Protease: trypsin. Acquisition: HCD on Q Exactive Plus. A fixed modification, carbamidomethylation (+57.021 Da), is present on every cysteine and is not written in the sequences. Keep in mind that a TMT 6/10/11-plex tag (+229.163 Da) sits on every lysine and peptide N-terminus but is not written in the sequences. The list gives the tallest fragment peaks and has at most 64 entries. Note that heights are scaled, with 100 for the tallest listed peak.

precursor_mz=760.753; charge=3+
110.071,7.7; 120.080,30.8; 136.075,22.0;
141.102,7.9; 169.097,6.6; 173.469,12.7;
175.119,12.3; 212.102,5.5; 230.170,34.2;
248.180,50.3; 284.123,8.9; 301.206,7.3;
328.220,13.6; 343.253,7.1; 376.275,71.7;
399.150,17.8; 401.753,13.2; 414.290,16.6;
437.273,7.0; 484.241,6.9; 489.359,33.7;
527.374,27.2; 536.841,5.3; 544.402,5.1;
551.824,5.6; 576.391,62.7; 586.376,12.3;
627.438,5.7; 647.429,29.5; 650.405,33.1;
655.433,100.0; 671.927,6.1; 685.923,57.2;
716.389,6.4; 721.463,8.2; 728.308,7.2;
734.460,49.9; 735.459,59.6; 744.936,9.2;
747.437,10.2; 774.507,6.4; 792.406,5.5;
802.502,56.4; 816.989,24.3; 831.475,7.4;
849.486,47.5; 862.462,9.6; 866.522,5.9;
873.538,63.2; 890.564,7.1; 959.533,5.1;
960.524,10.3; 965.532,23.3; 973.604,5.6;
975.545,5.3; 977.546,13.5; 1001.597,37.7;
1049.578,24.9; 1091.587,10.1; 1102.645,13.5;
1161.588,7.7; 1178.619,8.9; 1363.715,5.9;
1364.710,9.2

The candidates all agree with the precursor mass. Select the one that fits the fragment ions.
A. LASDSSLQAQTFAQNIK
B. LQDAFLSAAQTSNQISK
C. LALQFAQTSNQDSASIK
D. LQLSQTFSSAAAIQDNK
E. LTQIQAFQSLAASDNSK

Which one? C, LALQFAQTSNQDSASIK. Per candidate, the matched b and y ions number 6 for A, 4 for B, 17 for C, 3 for D and 2 for E.

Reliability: high, 99%
Fragment ions:
y1+	376.275
y2+	489.359
y3+	576.391
y4+	647.429
y5+	734.460
y6+	849.486
y7+	977.546
y8+	1091.587
y9+	1178.619
b1+	343.253
b2+	414.290
b3+	527.374
b4+	655.433
b5+	802.502
b6+	873.538
b7+	1001.597
b8+	1102.645
y6-H2O+	831.475
y7-H2O+	959.533
y7-NH3+	960.524
y9-NH3+	1161.588
a4+	627.438
a5+	774.507
a7+	973.604
immonium F	120.080
tag ion	230.170